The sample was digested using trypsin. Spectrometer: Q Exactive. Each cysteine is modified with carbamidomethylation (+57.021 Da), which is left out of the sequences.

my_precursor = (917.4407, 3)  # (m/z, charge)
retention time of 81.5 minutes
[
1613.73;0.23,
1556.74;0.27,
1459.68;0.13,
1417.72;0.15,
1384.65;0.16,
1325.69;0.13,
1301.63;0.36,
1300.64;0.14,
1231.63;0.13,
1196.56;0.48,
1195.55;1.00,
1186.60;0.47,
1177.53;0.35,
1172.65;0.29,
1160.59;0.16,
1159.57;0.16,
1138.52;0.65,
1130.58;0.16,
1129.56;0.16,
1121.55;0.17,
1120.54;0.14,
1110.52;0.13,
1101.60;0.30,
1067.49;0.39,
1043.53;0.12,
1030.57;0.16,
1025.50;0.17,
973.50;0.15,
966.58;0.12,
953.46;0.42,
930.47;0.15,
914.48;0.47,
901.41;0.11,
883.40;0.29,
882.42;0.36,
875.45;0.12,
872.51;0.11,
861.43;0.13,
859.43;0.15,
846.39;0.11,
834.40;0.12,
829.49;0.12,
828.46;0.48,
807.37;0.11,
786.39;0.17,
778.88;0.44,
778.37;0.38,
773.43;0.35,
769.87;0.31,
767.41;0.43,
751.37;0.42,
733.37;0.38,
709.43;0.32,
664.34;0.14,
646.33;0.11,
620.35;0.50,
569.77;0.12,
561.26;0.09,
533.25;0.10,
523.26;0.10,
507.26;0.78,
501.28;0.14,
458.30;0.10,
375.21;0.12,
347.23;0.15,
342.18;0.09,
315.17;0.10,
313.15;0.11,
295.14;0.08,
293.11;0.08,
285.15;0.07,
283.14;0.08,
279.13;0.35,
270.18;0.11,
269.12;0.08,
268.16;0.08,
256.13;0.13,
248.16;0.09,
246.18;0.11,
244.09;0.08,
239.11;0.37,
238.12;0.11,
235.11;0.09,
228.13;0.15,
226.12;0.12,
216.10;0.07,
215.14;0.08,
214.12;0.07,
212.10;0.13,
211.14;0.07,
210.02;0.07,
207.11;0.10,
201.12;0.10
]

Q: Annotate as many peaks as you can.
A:
y2 246.18
y3 347.23
y4 507.26
y5 620.35
y6 767.41
y7 914.48
y9 1129.56
y10 1186.60
y11 1300.64
y14^2+ 778.37
b2 239.11
b7 664.34
b8 751.37
b9 882.42
b10 953.46
b11 1067.49
b12 1138.52
b12^2+ 569.77
b13 1195.55
y6-H2O^2+ 375.21
y8-NH3 1025.50
y12-NH3 1384.65
y14-NH3^2+ 769.87
b6-H2O 533.25
b7-H2O 646.33
b8-H2O 733.37
b12-H2O 1120.54
b12-NH3^2+ 561.26
b13-H2O 1177.53
b19-NH3^2+ 846.39
LS internal 201.12
GPG internal 212.10
TL internal 215.14
TN internal 216.10
AGP internal 226.12
TGP-H2O internal 238.12
TGP internal 256.13
AGPG internal 283.14
FF internal 295.14
TGPG internal 313.15
y14^2+ isotope 778.88
b12-H2O isotope 1121.55

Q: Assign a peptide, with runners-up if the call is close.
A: HTGPGTLSMANAGPGTNGSQFFLCTVK [confident, 99%]

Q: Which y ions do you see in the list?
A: y2, y3, y4, y5, y6, y7, y9, y10, y11 and y14.